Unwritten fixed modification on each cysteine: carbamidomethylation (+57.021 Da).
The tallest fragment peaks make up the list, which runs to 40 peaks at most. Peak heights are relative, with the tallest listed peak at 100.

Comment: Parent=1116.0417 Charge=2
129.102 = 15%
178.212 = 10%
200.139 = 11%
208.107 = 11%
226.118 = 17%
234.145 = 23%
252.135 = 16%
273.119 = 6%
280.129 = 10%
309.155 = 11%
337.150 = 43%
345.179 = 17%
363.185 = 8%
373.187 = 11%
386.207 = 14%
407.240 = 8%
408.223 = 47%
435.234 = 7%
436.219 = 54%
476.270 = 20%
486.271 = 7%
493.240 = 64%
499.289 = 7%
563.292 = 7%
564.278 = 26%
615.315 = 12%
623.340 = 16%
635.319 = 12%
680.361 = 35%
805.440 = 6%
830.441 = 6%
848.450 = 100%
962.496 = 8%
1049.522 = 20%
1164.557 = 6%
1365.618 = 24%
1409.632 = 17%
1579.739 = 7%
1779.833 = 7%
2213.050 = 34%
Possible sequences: {"QPAAVGAGGLCAESNPAGFLESK": "85%", "QPAAVGGAGLCAESNPAGFLESK": "10%"}
Mods: only the fixed ones
Molecular formula: C95H151N27O33S
Calculated monoisotopic mass: 2230.0688 Da
Error: +0.0 ppm
Matched intensity: 51%
Backbone bonds with an ion: 11 of 22
Observed mass: 2230.069 Da
Fragment annotation (top candidate): y2 (234.15), y3 (363.19), y4 (476.27), y5 (623.34), y6 (680.36), y8 (848.45), y9 (962.50), y10 (1049.52), y13 (1409.63), y15 (1579.74), b2 (226.12), y1-18 (129.10), y3-18 (345.18), y8-18 (830.44), b2-18 (208.11), b3-17 (280.13), b8-17 (635.32), b15-18 (1365.62), internal-PAGF (373.19), internal-PAGFL (486.27), internal-PAGFLE (615.32)

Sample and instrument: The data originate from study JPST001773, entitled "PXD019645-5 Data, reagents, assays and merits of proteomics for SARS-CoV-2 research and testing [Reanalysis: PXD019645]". Digestion was done with trypsin. Run on Orbitrap Fusion Lumos.